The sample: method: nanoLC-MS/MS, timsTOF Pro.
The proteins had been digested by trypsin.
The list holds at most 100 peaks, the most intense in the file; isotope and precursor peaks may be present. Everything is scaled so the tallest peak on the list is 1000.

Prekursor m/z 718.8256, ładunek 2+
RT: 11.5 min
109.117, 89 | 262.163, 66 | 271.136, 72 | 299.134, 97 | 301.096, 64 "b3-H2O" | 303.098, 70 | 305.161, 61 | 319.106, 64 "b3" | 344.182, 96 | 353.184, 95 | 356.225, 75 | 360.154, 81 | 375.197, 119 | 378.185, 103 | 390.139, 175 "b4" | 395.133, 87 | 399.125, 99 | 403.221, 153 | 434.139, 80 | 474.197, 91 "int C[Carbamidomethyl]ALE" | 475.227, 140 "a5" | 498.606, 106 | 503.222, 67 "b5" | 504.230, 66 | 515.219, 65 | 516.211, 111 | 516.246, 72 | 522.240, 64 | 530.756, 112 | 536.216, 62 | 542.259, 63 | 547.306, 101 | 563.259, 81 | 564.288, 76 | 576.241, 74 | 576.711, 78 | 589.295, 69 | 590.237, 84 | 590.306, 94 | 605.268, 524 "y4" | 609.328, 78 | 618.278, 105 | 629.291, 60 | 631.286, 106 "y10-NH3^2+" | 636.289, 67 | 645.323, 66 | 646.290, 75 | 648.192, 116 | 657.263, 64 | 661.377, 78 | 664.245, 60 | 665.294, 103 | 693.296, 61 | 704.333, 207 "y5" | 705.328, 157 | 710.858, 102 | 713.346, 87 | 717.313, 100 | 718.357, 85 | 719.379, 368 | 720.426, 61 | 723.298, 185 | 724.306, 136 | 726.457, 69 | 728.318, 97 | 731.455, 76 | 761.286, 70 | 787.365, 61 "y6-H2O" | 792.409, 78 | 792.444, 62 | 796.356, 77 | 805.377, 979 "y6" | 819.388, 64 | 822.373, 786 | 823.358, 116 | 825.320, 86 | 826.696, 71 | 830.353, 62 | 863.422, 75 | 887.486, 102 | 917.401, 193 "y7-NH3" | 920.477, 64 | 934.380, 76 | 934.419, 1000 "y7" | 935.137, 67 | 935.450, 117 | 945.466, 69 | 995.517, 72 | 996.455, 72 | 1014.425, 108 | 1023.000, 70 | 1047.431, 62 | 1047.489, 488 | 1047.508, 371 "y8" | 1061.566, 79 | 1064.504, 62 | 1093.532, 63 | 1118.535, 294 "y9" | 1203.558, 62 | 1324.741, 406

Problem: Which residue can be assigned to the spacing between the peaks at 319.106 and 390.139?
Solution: The step is 71.033; alanine (A) has residue mass 71.037 and matches it.

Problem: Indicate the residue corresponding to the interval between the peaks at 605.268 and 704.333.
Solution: The interval measures 99.065 and matches valine (V), residue mass 99.068.

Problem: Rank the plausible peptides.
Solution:
1) ASC[Carbamidomethyl]ALETVWEDR (almost certain, 99%)

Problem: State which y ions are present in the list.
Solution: y4, y5, y6, y7, y8 and y9.